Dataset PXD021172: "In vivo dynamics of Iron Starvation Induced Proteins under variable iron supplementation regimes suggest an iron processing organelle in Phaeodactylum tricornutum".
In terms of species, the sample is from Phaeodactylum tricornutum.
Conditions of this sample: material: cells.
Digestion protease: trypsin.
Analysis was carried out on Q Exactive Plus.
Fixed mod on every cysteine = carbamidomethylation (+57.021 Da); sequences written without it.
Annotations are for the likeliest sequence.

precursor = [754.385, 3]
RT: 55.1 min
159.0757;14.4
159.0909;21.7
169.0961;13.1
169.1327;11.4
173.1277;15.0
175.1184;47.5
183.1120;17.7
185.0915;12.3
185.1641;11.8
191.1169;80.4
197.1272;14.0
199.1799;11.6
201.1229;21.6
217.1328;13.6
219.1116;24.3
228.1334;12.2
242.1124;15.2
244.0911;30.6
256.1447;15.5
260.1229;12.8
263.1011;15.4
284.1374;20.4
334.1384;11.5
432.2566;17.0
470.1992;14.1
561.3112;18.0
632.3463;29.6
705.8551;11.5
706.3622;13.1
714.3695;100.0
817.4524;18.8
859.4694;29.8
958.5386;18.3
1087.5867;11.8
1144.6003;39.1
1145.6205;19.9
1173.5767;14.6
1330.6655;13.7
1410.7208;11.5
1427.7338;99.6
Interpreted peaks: [(561.3112, "y5"), (632.3463, "y6 +A"), (859.4694, "y8 +NL"), (958.5386, "y9 +V"), (1087.5867, "y10 +E"), (1144.6003, "y11 +G"), (1427.7338, "y13 +PW"), (714.3695, "y13++"), (219.1116, "b2 +AF"), (334.1384, "b3 +D"), (705.8551, "y13-NH3++"), (191.1169, "a2"), (159.0757, "int TG"), (228.1334, "int NL"), (242.1124, "int TTG-H2O"), (244.0911, "int DGA"), (256.1447, "int PW-CO"), (260.1229, "int TTG"), (263.1011, "int FD"), (284.1374, "int PW"), (470.1992, "int PWGE"), (159.0909, "Imm-W"), (706.3622, "y13-NH3++ M+1")]
Candidates: {"AFDGATTGIPWGEVNLASGNRK": "90%"}
PTMs: none | Protein match: alpha-1,2-Mannosidase (PTTT1_LOCUS30248, A0A8J9SZ04) | Protein positions: 143-164 | Residues the ladder does not order: A1-F2, G4-I9, P10-W11, N15-L16, S18-K22